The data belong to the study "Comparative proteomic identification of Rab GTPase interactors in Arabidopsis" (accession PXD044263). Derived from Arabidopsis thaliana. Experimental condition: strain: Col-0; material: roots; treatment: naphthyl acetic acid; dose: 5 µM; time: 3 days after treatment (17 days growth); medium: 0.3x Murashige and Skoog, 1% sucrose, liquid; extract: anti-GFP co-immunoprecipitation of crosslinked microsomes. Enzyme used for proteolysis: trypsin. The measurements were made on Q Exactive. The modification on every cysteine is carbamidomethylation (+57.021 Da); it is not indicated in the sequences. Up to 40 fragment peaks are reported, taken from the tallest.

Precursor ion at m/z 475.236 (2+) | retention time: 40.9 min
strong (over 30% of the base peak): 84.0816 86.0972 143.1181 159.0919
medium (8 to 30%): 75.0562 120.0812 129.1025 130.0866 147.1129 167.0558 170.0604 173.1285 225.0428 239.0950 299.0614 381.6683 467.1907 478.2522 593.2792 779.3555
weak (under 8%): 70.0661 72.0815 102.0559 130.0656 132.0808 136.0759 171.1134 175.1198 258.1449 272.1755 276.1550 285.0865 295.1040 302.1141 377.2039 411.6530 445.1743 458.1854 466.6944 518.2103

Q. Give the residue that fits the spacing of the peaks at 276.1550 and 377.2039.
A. The residue mass of threonine (T) is 101.0477, which matches the gap of 101.0489.

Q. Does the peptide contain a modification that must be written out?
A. No, none.

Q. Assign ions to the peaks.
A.
147.1129  y1 +K
276.1550  y2 +E
377.2039  y3 +T
478.2522  y4 +T
593.2792  y5 +D
779.3555  y6 +W
171.1134  b2 +GI
129.1025  y1-H2O
130.0866  y1-NH3
258.1449  y2-H2O
381.6683  y6-NH3(2+)
143.1181  a2
302.1141  int(WD)
84.0816  K-NH3 immonium
86.0972  L/I immonium
102.0559  E immonium
159.0919  W immonium

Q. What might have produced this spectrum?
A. GIWDTTEK
P(correct): 99%

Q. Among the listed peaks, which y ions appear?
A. y1, y2, y3, y4, y5 and y6.